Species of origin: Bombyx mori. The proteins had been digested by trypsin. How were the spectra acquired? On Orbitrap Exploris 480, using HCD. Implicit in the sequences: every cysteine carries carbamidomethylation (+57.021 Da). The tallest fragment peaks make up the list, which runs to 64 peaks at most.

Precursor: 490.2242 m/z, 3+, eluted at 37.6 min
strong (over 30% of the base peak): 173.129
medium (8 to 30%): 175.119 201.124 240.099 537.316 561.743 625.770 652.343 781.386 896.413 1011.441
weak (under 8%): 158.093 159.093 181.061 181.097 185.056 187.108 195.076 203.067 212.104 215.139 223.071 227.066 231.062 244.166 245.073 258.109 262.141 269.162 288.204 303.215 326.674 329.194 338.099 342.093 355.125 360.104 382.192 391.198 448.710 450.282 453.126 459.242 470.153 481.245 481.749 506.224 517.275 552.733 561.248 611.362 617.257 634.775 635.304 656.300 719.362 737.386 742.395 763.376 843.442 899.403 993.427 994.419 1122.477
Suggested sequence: SLEQDDEDSFKR
Est. probability: 99%
Alternative assignments: none
Modifications: none
Calculated monoisotopic mass: 1467.6478 Da
Precursor mass error: +2.0 ppm
Intensity explained: 78%
Species: Bombyx mori
Neutral mass: 1467.651 Da
Order taken from the database: S1-L2, E3-Q4
Fragment ions: 175.119 is y1 | 303.215 is y2 | 450.282 is y3 | 537.316 is y4 | 269.162 is y4 2+ | 652.343 is y5 | 326.674 is y5 2+ | 781.386 is y6 | 391.198 is y6 2+ | 896.413 is y7 | 448.710 is y7 2+ | 1011.441 is y8 | 506.224 is y8 2+ | 634.775 is y10 2+ | 201.124 is b2 | 158.093 is y1-NH3 | 763.376 is y6-H2O | 382.192 is y6-H2O 2+ | 993.427 is y8-H2O | 994.419 is y8-NH3 | 1122.477 is y9-NH3 | 561.248 is y9-H2O 2+ | 561.743 is y9-NH3 2+ | 625.770 is y10-H2O 2+ | 173.129 is a2 | 185.056 is internal-DS-H2O | 203.067 is internal-DS | 231.062 is internal-DD | 240.099 is internal-EQ-H2O | 258.109 is internal-EQ | 342.093 is internal-DDE-H2O | 360.104 is internal-DDE